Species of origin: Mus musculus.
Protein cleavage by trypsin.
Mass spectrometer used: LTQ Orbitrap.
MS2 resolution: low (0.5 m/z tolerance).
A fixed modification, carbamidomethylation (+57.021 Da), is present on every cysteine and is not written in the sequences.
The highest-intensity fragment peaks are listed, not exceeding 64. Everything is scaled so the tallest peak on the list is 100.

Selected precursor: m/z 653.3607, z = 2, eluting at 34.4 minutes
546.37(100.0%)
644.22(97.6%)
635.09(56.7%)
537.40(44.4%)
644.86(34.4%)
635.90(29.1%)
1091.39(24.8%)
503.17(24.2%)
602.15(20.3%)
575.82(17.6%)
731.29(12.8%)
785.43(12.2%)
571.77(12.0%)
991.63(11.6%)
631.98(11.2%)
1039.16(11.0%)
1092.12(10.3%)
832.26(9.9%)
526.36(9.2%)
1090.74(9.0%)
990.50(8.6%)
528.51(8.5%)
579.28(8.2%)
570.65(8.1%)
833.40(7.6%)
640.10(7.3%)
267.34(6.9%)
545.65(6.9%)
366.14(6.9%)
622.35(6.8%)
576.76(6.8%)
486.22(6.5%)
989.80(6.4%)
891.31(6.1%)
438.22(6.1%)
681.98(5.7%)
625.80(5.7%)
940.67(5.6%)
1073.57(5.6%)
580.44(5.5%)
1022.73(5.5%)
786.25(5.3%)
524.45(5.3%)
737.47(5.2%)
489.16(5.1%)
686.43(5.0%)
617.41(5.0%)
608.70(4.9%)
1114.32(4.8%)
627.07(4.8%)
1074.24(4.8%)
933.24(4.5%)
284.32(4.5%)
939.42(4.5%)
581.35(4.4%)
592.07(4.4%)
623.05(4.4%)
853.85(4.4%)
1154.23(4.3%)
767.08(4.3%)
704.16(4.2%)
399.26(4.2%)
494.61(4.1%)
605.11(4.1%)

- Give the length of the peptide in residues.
  Its length is 12 residues.

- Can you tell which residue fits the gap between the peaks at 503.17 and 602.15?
  Taking the difference yields 98.98, in agreement with valine (V), residue mass 99.07.

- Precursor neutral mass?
  It comes to 1304.707 Da, via (m/z − 1.00728) × 2.

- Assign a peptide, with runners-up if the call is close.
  {"TLTGTTEVHVNK(+6)": "almost certain, 99%"}

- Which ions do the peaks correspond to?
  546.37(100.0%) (y10++)
644.22(97.6%) (parent-H2O++)
635.09(56.7%) (unassigned)
537.40(44.4%) (y10-H2O++)
644.86(34.4%) (unassigned)
635.90(29.1%) (unassigned)
1091.39(24.8%) (y10)
503.17(24.2%) (y4)
602.15(20.3%) (y5)
575.82(17.6%) (unassigned)
731.29(12.8%) (y6)
785.43(12.2%) (unassigned)
571.77(12.0%) (unassigned)
991.63(11.6%) (unassigned)
631.98(11.2%) (unassigned)
1039.16(11.0%) (unassigned)
1092.12(10.3%) (unassigned)
832.26(9.9%) (y7)
526.36(9.2%) (unassigned)
1090.74(9.0%) (unassigned)
990.50(8.6%) (y9)
528.51(8.5%) (unassigned)
579.28(8.2%) (unassigned)
570.65(8.1%) (unassigned)
833.40(7.6%) (unassigned)
640.10(7.3%) (unassigned)
267.34(6.9%) (unassigned)
545.65(6.9%) (unassigned)
366.14(6.9%) (unassigned)
622.35(6.8%) (unassigned)
576.76(6.8%) (unassigned)
486.22(6.5%) (unassigned)
989.80(6.4%) (unassigned)
891.31(6.1%) (unassigned)
438.22(6.1%) (unassigned)
681.98(5.7%) (unassigned)
625.80(5.7%) (unassigned)
940.67(5.6%) (unassigned)
1073.57(5.6%) (unassigned)
580.44(5.5%) (unassigned)
1022.73(5.5%) (unassigned)
786.25(5.3%) (unassigned)
524.45(5.3%) (unassigned)
737.47(5.2%) (unassigned)
489.16(5.1%) (unassigned)
686.43(5.0%) (unassigned)
617.41(5.0%) (unassigned)
608.70(4.9%) (unassigned)
1114.32(4.8%) (unassigned)
627.07(4.8%) (unassigned)
1074.24(4.8%) (unassigned)
933.24(4.5%) (unassigned)
284.32(4.5%) (unassigned)
939.42(4.5%) (unassigned)
581.35(4.4%) (unassigned)
592.07(4.4%) (unassigned)
623.05(4.4%) (unassigned)
853.85(4.4%) (unassigned)
1154.23(4.3%) (unassigned)
767.08(4.3%) (unassigned)
704.16(4.2%) (b7)
399.26(4.2%) (unassigned)
494.61(4.1%) (unassigned)
605.11(4.1%) (unassigned)

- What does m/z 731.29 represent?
  m/z 731.29: y6, the last 6 residues (EVHVNK), charge 1+.

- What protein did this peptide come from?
  Collagen alpha-3(VI) chain (Col6a3, E9PWQ3), residues 625 to 636.

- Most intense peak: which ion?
  The signal at m/z 546.37 corresponds to y10++, namely the last 10 residues (TGTTEVHVNK), charge 2+.